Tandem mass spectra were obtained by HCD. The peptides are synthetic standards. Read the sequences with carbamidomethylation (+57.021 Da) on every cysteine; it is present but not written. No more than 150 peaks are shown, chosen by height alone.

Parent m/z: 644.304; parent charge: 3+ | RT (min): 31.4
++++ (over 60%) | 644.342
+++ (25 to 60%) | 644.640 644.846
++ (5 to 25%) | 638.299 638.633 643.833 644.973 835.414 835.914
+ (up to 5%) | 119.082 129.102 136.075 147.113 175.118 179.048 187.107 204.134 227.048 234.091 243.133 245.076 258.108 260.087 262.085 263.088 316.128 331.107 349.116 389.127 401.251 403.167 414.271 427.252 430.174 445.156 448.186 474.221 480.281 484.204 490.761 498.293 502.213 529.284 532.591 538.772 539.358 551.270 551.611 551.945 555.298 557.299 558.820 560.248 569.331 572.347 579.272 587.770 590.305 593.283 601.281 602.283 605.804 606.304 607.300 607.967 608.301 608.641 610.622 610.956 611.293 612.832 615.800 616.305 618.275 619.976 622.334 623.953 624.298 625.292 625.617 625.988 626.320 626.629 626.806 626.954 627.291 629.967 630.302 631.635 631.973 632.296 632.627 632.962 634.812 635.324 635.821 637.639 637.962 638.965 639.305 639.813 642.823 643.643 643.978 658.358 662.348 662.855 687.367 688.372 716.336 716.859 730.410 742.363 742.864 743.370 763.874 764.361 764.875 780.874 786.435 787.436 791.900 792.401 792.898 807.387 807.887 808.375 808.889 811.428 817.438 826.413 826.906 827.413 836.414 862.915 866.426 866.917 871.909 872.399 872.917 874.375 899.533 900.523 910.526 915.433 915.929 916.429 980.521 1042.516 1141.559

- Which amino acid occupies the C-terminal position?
  Arginine (R).

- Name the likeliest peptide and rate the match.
  TCSVCITEYTEGNKLR (prob. 99%)

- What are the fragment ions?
  835.414 y14^2
835.914 y14^2 13C
638.299 parent-H2O^3
638.633 parent-H2O^3 13C
262.085 b2
742.363 y12^2
836.414 y14^2 13C2
742.864 y12^2 13C
638.965 parent-H2O^3 13C2
791.900 y13^2
610.622 y15^3
792.401 y13^2 13C
610.956 y15^3 13C
234.091 a2
662.348 y11^2
605.804 y10^2
915.433 y15^2
349.116 b3
915.929 y15^2 13C
743.370 y12^2 13C2
430.174 b4-H2O
662.855 y11^2 13C
611.293 y15^3 13C2
263.088 b2 13C
792.898 y13^2 13C2
639.305 parent-H2O^3 13C3
826.413 y14-H2O^2
606.304 y10^2 13C
136.075 imm(Y)
916.429 y15^2 13C2
448.186 b4
490.761 y8^2
331.107 b3-H2O
980.521 y8
175.118 y1
187.107 int. SV